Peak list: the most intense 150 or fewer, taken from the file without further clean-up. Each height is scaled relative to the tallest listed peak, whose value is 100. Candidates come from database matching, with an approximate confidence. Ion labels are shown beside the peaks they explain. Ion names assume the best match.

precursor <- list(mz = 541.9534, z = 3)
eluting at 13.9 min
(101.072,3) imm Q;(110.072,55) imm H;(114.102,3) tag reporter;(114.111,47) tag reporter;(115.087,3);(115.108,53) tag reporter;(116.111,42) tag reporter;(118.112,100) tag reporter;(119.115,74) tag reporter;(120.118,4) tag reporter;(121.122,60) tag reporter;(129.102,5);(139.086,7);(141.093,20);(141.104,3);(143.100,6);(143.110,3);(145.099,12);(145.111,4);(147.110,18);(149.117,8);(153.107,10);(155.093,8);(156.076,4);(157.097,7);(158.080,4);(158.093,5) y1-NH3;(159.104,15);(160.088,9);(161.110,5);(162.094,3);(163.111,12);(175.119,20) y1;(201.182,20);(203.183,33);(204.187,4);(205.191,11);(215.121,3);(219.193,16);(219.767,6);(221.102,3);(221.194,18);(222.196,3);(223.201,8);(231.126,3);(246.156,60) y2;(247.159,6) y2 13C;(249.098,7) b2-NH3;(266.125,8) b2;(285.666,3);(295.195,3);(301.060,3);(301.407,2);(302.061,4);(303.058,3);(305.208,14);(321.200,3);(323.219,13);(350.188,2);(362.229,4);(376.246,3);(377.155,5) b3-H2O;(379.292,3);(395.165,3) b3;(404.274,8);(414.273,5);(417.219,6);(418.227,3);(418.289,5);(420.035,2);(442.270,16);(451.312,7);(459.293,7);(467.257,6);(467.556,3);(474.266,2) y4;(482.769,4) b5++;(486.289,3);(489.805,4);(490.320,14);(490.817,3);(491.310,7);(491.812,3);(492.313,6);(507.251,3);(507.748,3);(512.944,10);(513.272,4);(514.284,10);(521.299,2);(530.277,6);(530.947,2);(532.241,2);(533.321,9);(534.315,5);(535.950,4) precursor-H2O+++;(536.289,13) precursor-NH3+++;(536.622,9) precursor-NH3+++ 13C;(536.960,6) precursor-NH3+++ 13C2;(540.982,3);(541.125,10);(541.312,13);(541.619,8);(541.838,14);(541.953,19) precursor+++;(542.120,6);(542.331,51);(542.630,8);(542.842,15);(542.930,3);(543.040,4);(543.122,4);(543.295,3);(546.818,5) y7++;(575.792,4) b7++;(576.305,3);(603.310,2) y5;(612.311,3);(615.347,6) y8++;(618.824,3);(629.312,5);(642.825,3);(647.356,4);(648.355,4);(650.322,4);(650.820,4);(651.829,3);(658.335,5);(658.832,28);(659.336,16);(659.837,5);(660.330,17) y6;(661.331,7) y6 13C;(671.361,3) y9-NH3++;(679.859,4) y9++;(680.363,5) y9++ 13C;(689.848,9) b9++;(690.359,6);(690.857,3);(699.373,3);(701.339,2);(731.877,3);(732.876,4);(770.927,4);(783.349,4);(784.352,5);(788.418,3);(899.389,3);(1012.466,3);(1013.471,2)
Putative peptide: HQEHK[iTRAQ8plex]GEIDAR
Assignment confidence: 99%
Modifications: an iTRAQ 8-plex tag on K5

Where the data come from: The sample was taken from Penaeus vannamei. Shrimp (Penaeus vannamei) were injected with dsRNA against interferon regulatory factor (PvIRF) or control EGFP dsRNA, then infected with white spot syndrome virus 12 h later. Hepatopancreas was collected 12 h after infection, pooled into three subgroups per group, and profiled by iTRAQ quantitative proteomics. Recorded for this sample: material: hepatopancreas; treatment: white spot syndrome virus infection; time: 12 h post infection. Cleavage enzyme: trypsin. The data come from Q Exactive HF.